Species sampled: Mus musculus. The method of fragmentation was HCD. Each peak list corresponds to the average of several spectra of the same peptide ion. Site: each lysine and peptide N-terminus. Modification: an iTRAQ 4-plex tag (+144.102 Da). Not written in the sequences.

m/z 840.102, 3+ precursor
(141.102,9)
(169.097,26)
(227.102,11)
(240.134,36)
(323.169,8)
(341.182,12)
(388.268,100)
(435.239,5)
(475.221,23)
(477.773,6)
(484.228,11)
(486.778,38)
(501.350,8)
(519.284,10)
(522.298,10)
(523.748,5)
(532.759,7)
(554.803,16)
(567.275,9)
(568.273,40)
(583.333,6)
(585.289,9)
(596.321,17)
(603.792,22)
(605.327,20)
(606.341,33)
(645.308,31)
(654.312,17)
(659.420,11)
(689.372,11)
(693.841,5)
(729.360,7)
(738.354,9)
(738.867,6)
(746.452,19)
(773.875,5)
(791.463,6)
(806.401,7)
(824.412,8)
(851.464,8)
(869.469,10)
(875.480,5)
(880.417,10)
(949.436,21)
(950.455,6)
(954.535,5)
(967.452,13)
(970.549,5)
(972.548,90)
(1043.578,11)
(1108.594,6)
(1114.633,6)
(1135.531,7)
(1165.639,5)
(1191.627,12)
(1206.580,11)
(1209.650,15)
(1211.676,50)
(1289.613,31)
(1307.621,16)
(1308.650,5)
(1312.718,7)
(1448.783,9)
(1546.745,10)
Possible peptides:
1. RAAS[Phospho]AAGASPAATPAAPESGTIPK 70%
2. RAASAAGAS[Phospho]PAATPAAPESGTIPK 30%
Protein: Alkyldihydroxyacetonephosphate synthase, peroxisomal (Agps, Q8C0I1); Protein positions: 49-72; Taxon: Mus musculus
Peak annotations for the first candidate: 141.102 [internal PA-CO]; 169.097 [internal PA]; 227.102 [internal PE]; 240.134 [internal PAA]; 341.182 [internal PAAT]; 388.268 [y2]; 435.239 [b9-H3PO4^2]; 475.221 [b9-H2O^2]; 477.773 [y8-H2O^2]; 484.228 [b9^2]; 486.778 [y8^2]; 501.350 [y3]; 519.284 [b11-H3PO4^2]; 522.298 [y9^2]; 523.748 [b10-H2O^2]; 532.759 [b10^2]; 554.803 [b12-H3PO4^2]; 568.273 [b11^2]; 585.289 [internal PESGTI]; 603.792 [b12^2]; 605.327 [b13-H3PO4^2]; 606.341 [y11^2]; 645.308 [b13-H2O^2]; 654.312 [b13^2]; 659.420 [y5]; 689.372 [b15-H3PO4^2]; 693.841 [b14-H2O^2]; 729.360 [b15-H2O^2]; 738.354 [b15^2]; 738.867 [b15^2 iso1]; 746.452 [y6]; 773.875 [b16^2]; 869.469 [b9-H3PO4]; 880.417 [b8]; 949.436 [b9-H2O]; 950.455 [b9-H2O iso1]; 954.535 [y8-H2O]; 967.452 [b9]; 972.548 [y8]; 1043.578 [y9]; 1108.594 [b12-H3PO4]; 1114.633 [y10]; 1135.531 [b11]; 1206.580 [b12]; 1209.650 [b13-H3PO4]; 1211.676 [y11]; 1289.613 [b13-H2O]; 1307.621 [b13]; 1312.718 [y12]; 1448.783 [b16-H3PO4]; 1546.745 [b16]